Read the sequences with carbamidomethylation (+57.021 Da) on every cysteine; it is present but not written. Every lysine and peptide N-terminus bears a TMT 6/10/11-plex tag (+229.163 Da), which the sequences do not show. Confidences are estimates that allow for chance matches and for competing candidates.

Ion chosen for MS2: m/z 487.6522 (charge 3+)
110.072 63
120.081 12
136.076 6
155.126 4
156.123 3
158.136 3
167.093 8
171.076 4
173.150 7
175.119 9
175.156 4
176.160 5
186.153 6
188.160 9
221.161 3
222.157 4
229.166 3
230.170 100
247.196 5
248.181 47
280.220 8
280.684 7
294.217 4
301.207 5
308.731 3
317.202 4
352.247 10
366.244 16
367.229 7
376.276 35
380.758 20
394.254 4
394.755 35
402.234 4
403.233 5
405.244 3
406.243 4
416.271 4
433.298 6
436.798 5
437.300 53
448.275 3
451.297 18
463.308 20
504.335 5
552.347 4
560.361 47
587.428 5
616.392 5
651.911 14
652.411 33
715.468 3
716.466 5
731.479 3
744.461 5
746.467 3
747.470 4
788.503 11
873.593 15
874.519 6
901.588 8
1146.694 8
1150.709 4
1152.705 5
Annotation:
376.276,y1
463.308,y2
560.361,y3
280.684,y3²⁺
874.519,y7
587.428,b1
294.217,b1²⁺
731.479,b3
366.244,b3²⁺
788.503,b4
394.755,b4²⁺
901.588,b5
451.297,b5²⁺
873.593,a5
230.170,cleaved tag
Match: KGSGLPSK
Est. probability: 0.99
Other candidates: none close
Modifications: only the fixed ones | Precursor mass error: +1.1 ppm | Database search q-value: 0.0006 | From protein: Matrix-remodeling-associated protein 5 (MXRA5, Q9NR99) | Residues: 671-678 | Species: Homo sapiens | Residues whose order the peaks leave open: G2-S3

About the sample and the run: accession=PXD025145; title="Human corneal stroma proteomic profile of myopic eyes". Species sampled: Homo sapiens. Recorded for this sample: run type: fraction series; material: corneal stroma tissue (surgical lenticule); clinical group: myopia; tmt channels: low myopia (3 pools) and high myopia (3 pools); fraction: fraction 14. Protease: trypsin. Acquisition: HCD on Q Exactive.